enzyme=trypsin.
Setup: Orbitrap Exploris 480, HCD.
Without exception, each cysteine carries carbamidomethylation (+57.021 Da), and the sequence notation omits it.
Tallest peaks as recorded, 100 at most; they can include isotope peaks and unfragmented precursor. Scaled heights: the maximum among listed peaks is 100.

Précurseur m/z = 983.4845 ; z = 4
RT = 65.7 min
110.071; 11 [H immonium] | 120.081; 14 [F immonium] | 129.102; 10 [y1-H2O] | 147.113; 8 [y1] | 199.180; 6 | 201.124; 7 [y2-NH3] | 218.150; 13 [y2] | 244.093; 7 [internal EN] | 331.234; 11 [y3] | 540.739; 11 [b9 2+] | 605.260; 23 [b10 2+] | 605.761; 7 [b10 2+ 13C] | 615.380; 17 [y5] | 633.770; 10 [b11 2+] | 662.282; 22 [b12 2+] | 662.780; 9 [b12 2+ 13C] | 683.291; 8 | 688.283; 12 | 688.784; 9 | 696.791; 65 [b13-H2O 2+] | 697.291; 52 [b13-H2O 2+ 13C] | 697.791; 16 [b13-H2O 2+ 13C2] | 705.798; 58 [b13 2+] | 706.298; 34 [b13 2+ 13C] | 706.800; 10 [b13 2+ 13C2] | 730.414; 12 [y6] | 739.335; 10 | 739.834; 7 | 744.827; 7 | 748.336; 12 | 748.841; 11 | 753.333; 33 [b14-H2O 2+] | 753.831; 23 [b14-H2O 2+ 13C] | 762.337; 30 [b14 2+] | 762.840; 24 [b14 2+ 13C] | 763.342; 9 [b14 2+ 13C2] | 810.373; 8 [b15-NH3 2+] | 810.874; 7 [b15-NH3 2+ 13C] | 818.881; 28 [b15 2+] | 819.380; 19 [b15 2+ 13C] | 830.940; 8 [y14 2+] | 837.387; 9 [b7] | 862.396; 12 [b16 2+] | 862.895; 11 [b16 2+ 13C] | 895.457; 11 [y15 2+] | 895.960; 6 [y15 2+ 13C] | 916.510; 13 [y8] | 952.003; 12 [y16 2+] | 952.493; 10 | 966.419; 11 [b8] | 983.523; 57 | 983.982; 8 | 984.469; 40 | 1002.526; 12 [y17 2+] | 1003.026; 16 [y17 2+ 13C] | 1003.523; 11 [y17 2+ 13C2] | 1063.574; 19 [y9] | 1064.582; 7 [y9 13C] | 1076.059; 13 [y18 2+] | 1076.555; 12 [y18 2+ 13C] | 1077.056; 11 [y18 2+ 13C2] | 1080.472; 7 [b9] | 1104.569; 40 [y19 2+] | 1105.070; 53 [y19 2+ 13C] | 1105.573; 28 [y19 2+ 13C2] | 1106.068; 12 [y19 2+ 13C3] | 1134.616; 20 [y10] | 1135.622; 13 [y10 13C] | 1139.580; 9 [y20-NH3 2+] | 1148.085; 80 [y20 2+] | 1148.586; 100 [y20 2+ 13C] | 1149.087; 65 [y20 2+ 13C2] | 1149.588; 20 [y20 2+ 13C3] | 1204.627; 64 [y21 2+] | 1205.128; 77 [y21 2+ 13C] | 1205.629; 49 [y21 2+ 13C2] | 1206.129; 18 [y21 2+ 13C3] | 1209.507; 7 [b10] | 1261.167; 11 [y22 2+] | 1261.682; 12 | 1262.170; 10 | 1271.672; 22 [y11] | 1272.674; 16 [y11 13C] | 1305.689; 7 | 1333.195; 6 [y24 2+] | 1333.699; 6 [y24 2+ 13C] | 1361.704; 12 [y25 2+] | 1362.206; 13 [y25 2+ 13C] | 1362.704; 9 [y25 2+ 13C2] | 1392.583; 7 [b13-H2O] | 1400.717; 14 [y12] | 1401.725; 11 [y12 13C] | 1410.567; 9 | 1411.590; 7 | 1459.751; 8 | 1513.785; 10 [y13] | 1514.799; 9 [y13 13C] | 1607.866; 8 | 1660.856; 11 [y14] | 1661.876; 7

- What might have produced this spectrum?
  GKHQQEEENEGGSILSGFTLEFLEHAFSVDK(+27.99)QIAK
Reliability: fairly high, 90%
Runners-up: none

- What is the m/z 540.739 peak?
  You are looking at b9 2+ at m/z 540.739, which corresponds to the first 9 residues (GKHQQEEEN), charge 2+.

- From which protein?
  Glycinin G1 (GY1, P04776, Glycine max), residues 207 to 241.

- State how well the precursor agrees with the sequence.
  m/z (calc) = 983.4841; error = +0.4 ppm.

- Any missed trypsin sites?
  It contains 1, located after K2.